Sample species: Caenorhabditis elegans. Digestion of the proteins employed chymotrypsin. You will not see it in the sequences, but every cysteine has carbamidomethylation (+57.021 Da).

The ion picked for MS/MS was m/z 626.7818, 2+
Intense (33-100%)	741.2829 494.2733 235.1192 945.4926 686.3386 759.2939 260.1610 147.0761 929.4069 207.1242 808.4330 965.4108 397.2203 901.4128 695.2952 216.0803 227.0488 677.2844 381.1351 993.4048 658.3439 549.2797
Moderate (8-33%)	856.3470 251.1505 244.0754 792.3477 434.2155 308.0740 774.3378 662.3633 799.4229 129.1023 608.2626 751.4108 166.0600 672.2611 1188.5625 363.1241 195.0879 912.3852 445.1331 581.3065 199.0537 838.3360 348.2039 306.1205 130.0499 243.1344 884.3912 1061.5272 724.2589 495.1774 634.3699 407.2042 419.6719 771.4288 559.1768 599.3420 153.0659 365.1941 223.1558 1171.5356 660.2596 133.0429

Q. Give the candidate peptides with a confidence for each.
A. CM(ox)HGGLSPHLQ [very strong]

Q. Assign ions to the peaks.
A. [(741.2829, "b7-H2O"), (494.2733, "y4"), (235.1192, "internal PH"), (945.4926, "y9"), (759.2939, "b7"), (260.1610, "y2"), (147.0761, "y1"), (929.4069, "b9-CH4SO"), (207.1242, "internal PH-CO"), (808.4330, "y8"), (965.4108, "a9"), (397.2203, "y3"), (695.2952, "b7-CH4SO"), (381.1351, "b3-CH4SO"), (993.4048, "b9"), (856.3470, "b8"), (251.1505, "internal HL"), (244.0754, "b2-CH4SO"), (792.3477, "b8-CH4SO"), (308.0740, "b2"), (608.2626, "b6-CH4SO"), (751.4108, "y7"), (672.2611, "b6"), (195.0879, "internal HG"), (445.1331, "b3"), (581.3065, "y5"), (838.3360, "b8-H2O"), (348.2039, "internal PHL"), (130.0499, "y1-NH3"), (243.1344, "y2-NH3"), (495.1774, "b5-CH4SO"), (419.6719, "b8-H2O++"), (559.1768, "b5"), (365.1941, "internal HGGL"), (223.1558, "internal HL-CO"), (133.0429, "a1")]

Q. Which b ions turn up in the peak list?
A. b2, b3, b5, b6, b7, b8 and b9.

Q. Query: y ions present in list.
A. y1, y2, y3, y4, y5, y7, y8 and y9.